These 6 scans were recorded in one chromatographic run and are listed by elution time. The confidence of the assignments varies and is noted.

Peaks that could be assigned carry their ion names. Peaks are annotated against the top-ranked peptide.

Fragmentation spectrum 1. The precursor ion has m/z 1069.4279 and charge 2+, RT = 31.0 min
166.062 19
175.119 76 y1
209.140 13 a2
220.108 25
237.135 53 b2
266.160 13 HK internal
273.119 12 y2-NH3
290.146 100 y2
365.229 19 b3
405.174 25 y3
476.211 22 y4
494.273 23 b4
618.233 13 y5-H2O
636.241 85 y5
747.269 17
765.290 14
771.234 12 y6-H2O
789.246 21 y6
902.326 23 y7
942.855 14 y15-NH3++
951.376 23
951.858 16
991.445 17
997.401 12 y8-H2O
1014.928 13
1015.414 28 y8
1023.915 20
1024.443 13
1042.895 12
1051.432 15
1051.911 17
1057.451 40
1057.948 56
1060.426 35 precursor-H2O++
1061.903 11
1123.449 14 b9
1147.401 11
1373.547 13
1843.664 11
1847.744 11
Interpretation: VHKEC[+57.0215]C[+57.0215]HGDLLEC[+57.0215]ADDR plus an aluminium ion in place of three protons (+23.958 Da), site not determined
Chance of being right: 90%

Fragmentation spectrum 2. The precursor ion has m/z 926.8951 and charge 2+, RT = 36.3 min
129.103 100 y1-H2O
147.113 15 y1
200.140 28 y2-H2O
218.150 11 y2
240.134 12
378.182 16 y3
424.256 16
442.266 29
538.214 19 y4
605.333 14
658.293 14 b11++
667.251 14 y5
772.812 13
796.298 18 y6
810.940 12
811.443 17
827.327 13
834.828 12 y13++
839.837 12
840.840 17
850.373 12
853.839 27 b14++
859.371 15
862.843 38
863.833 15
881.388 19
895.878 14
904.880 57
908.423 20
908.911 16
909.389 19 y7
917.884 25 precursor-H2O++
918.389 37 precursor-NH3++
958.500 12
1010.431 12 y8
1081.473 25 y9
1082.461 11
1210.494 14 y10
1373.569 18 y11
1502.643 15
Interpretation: LAKEYEATLEEC[+57.0215]C[+57.0215]AK with a calcium ion in place of two protons (+37.947 Da) (unlocalised)
Chance of being right: 90%

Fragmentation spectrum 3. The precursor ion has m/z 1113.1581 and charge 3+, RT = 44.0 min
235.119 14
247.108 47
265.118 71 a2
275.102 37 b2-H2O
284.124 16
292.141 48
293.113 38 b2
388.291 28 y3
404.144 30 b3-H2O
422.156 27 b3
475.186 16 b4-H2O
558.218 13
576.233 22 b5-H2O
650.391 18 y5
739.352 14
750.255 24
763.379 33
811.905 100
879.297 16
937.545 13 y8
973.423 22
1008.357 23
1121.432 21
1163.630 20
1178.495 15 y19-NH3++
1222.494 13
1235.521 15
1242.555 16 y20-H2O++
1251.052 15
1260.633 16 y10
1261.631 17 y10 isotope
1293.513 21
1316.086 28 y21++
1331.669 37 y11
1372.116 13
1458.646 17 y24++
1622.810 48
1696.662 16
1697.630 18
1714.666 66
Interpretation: EYEATLEEC[+57.0215]C[+57.0215]AK[+58.0055]DDPHAC[+57.0215]YSTVFDKLK
Chance of being right: 30%

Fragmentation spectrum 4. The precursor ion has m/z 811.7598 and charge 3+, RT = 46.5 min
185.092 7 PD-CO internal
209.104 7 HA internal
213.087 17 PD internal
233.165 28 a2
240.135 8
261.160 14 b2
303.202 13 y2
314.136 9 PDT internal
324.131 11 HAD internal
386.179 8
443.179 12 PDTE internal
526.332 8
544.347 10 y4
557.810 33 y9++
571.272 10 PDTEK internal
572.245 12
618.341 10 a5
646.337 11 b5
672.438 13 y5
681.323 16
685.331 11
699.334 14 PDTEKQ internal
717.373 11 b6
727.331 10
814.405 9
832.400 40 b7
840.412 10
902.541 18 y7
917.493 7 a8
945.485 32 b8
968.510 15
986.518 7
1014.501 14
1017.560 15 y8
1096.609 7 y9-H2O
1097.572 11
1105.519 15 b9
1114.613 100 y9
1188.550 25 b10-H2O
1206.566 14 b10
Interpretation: LFTFHADIC[+57.0215]TLPDTEKQIK[+27.9949]K
Chance of being right: 90%

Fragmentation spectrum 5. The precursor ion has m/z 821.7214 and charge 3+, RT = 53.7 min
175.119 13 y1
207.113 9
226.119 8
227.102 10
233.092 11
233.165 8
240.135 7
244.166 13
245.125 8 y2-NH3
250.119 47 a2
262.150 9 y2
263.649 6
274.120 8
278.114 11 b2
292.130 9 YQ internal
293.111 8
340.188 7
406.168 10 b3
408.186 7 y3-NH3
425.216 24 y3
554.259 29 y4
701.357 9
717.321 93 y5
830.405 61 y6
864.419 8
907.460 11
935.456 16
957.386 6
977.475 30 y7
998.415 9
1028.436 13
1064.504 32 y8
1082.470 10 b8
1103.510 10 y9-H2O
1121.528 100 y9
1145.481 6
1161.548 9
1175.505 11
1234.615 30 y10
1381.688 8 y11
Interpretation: NYQEAK[+162.0528]DAFLGSFLYEYSR
Chance of being right: 90%

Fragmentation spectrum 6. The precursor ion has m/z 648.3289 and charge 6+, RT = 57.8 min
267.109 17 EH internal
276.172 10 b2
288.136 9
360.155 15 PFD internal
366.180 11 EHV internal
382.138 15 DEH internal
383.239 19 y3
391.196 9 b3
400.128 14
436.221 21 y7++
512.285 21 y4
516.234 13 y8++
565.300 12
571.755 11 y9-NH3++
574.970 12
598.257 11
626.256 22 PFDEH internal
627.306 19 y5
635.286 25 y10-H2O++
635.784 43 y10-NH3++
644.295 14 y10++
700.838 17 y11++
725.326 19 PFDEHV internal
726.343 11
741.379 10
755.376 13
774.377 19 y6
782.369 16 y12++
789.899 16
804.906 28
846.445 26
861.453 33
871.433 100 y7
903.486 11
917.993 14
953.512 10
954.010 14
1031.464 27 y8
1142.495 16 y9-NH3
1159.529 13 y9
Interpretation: FKDLGEEHFK[+162.0528]GLVLIAFSQYLQQC[+57.0215]PFDEHVK
Chance of being right: 30%

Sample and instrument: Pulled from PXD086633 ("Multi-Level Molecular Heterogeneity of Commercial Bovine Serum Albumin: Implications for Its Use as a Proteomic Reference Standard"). The specimen is from Bos taurus. Recorded for this sample: material: commercial serum albumin preparation; commercial source: VWR; extract: reduced, carbamidomethylated, trypsin digest. Cleavage enzyme: trypsin. Mass spectrometer: Q Exactive. Fragmentation method: HCD.